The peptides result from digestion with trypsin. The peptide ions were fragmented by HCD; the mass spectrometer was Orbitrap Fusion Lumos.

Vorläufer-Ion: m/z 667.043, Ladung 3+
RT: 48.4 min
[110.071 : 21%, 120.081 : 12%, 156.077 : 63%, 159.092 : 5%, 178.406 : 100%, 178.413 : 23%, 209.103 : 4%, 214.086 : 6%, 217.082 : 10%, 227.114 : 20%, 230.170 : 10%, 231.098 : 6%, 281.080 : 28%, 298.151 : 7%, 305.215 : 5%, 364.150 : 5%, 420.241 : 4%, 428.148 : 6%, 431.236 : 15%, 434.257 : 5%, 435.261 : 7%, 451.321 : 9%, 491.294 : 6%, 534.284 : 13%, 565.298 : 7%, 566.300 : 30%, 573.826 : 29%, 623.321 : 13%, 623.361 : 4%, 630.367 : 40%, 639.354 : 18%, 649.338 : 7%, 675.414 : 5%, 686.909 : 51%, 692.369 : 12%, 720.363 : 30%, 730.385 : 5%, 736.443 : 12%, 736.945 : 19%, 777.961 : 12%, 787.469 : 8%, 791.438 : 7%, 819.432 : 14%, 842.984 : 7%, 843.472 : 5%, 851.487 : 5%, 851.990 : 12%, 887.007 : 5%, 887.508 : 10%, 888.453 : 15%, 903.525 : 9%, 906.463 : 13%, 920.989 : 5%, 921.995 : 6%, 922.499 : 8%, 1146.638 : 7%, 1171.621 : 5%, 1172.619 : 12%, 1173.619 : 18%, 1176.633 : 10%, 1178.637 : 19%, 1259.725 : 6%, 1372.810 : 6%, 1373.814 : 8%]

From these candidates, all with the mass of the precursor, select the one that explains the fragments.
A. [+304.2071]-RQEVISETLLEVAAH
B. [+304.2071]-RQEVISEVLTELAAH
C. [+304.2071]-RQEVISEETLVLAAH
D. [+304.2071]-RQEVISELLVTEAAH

Which one? D, [+304.2071]-RQEVISELLVTEAAH. In terms of matched b and y ions, the counts are 8 for A, 8 for B, 7 for C and 12 for D.

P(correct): 0.99
Labelled peaks: 110.071 -> H immonium, 156.077 -> y1, 209.103 -> y2-18, 227.114 -> y2, 298.151 -> y3, 305.215 -> tag ion, 573.826 -> b7(2+), 630.367 -> b8(2+), 686.909 -> b9(2+), 736.443 -> b10(2+), 736.945 -> b10(2+) 13C, 777.961 -> b11-18(2+), 851.487 -> b12(2+), 887.007 -> b13(2+), 887.508 -> b13(2+) 13C, 1146.638 -> b7, 1259.725 -> b8, 1372.810 -> b9, 1373.814 -> b9 13C